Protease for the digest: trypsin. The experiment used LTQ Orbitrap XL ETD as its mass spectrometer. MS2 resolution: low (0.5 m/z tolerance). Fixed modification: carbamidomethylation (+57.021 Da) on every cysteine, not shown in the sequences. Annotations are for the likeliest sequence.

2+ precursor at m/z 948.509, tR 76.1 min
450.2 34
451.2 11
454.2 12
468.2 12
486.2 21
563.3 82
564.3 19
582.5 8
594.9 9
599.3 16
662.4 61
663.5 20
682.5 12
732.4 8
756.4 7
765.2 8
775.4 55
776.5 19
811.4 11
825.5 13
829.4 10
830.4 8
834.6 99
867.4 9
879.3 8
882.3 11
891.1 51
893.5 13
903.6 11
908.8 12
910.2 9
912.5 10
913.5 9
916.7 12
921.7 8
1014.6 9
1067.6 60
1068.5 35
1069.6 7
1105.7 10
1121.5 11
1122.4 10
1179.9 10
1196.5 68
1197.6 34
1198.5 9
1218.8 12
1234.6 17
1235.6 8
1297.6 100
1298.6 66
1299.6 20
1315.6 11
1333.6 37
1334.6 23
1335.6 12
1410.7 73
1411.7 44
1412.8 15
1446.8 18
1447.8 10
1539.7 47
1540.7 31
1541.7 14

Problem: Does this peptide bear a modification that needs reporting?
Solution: No.

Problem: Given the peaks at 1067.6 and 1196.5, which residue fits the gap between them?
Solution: They sit 128.9 apart, and that matches glutamate (E) (residue mass 129.0).

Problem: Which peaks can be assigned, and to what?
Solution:
m/z 450.2: y3
m/z 563.3: y4
m/z 662.4: y5
m/z 775.4: y6
m/z 1067.6: y8
m/z 1196.5: y9
m/z 1297.6: y10
m/z 1410.7: y11
m/z 1539.7: y12
m/z 834.6: y13^2+
m/z 891.1: y14^2+
m/z 486.2: b4
m/z 599.3: b5
m/z 829.4: b7
m/z 1121.5: b9
m/z 1234.6: b10
m/z 1333.6: b11
m/z 1446.8: b12
m/z 921.7: y7-NH3
m/z 468.2: b4-H2O
m/z 582.5: b5-NH3
m/z 682.5: b6-H2O
m/z 811.4: b7-H2O
m/z 1315.6: b11-H2O
m/z 451.2: y3 M+1
m/z 564.3: y4 M+1
m/z 663.5: y5 M+1
m/z 776.5: y6 M+1
m/z 1068.5: y8 M+1
m/z 1122.4: b9 M+1
m/z 1197.6: y9 M+1
m/z 1235.6: b10 M+1
m/z 1298.6: y10 M+1
m/z 1334.6: b11 M+1
m/z 1411.7: y11 M+1
m/z 1447.8: b12 M+1
m/z 1540.7: y12 M+1

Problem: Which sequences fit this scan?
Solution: DLKELTEEYLVLFQR
Confidence: 99%

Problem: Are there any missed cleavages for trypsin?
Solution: Yes, 1; the enzyme did not cut after K3.

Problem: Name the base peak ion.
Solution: The ion y10 gives the peak at m/z 1297.6; it corresponds to the last 10 residues (TEEYLVLFQR), charge 1+.

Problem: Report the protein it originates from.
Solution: pyruvate, phosphate dikinase (TCDM_00696, V5BBD4), residues 181 to 195.